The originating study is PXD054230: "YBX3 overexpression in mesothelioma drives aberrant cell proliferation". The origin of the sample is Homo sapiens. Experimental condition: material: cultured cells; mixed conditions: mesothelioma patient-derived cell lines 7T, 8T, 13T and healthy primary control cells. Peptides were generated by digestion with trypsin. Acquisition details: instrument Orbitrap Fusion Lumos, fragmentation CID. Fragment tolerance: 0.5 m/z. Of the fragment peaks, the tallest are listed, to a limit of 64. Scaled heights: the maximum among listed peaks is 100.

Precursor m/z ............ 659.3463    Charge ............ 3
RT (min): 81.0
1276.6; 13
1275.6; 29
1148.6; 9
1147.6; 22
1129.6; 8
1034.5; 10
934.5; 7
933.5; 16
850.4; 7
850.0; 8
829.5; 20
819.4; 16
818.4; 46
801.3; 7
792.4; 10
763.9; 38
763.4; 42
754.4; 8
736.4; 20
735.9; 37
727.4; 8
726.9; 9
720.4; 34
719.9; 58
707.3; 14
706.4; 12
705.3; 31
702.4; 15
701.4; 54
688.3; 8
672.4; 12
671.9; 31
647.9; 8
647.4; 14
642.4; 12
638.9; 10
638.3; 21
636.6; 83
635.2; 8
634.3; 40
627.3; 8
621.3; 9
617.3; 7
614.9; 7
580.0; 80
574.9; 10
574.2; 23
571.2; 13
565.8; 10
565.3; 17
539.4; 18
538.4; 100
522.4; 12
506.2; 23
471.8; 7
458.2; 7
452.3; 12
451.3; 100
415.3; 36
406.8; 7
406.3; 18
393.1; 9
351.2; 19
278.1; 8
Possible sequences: {"NYDIGAALDTIQYSK[TMTpro]": "almost certain, 99%"}
Modifications: a TMTpro tag on K15
Calculated monoisotopic mass: 1975.0223 Da
Mass error: -2.6 ppm
Bonds covered: 13 of 14
Protein match: Sequestosome-1 (SQSTM1, Q13501)
Organism: Homo sapiens
Observed mass: 1975.017 Da
Order not fixed by the main ion series: N1-Y2
What each peak is: 451.3 (y1) | 538.4 (y2) | 701.4 (y3) | 351.2 (y3++) | 829.5 (y4) | 415.3 (y4++) | 471.8 (y5++) | 522.4 (y6++) | 580.0 (y7++) | 636.6 (y8++) | 671.9 (y9++) | 707.3 (y10++) | 735.9 (y11++) | 792.4 (y12++) | 850.0 (y13++) | 278.1 (b2) | 393.1 (b3) | 506.2 (b4) | 634.3 (b6) | 705.3 (b7) | 818.4 (b8) | 933.5 (b9) | 1034.5 (b10) | 1147.6 (b11) | 574.2 (b11++) | 1275.6 (b12) | 638.3 (b12++) | 719.9 (b13++) | 763.4 (b14++) | 726.9 (y11-H2O++) | 617.3 (b6-NH3) | 688.3 (b7-NH3) | 801.3 (b8-NH3) | 458.2 (b9-H2O++) | 1129.6 (b11-H2O) | 565.3 (b11-H2O++) | 754.4 (b14-H2O++) | 452.3 (y1 isotope) | 539.4 (y2 isotope) | 635.2 (b6 isotope) | 702.4 (y3 isotope) | 706.4 (b7 isotope) | 819.4 (b8 isotope) | 934.5 (b9 isotope) | 1148.6 (b11 isotope) | 1276.6 (b12 isotope)